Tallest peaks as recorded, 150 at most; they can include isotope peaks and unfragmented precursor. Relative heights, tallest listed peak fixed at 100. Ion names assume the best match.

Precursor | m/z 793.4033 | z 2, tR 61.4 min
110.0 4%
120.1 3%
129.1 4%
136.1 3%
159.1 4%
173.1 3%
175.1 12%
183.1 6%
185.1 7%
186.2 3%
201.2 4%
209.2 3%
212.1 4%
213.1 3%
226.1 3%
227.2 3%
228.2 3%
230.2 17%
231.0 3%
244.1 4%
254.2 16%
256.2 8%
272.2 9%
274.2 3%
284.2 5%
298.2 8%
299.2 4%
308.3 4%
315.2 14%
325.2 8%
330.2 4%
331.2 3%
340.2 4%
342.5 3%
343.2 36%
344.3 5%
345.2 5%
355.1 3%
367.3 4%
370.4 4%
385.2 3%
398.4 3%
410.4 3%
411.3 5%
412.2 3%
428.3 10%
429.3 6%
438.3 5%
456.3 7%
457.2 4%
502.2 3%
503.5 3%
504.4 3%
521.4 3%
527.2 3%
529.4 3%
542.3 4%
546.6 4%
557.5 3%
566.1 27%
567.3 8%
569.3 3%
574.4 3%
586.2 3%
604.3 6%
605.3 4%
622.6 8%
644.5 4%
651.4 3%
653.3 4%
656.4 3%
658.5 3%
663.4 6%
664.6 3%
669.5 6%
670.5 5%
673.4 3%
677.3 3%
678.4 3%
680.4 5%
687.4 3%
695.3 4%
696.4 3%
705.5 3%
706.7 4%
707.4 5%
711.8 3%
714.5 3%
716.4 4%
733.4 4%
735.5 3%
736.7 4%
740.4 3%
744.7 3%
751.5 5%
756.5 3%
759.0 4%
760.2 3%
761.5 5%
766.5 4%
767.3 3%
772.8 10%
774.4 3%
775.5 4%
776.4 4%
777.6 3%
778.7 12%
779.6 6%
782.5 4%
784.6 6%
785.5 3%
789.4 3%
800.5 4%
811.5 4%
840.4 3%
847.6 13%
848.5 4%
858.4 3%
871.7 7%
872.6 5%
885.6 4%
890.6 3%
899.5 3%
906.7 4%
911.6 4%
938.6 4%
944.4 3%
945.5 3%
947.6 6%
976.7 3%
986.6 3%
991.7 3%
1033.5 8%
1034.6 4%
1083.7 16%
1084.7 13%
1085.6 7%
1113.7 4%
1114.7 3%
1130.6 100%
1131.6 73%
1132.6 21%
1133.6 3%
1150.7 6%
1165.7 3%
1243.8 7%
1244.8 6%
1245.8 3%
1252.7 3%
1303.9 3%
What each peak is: 175.1 -> y1 | 604.3 -> y5 | 733.4 -> y6 | 847.6 -> y7 | 1033.5 -> y8 | 1130.6 -> y9 | 566.1 -> y9 2+ | 1243.8 -> y10 | 201.2 -> b2 | 272.2 -> b3 | 343.2 -> b4 | 456.3 -> b5 | 1083.7 -> b10 | 254.2 -> b3-H2O | 325.2 -> b4-H2O | 438.3 -> b5-H2O | 315.2 -> a4 | 428.3 -> a5 | 159.1 -> imm. W | 848.5 -> y7 isotope | 1034.6 -> y8 isotope | 1084.7 -> b10 isotope | 1131.6 -> y9 isotope | 1244.8 -> y10 isotope
Peptide call: LSAALPWNETQAER
ID confidence: very strong
Other candidates: none
Modifications: none
Bond coverage: 10 of 13
Organism: Toxoplasma gondii
Precursor neutral mass: 1584.792 Da

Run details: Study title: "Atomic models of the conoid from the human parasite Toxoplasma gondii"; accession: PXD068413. Material from Toxoplasma gondii was analysed. Protease for the digest: trypsin. Instrument used: Orbitrap Eclipse. Fragment m/z values are accurate only to about 0.5.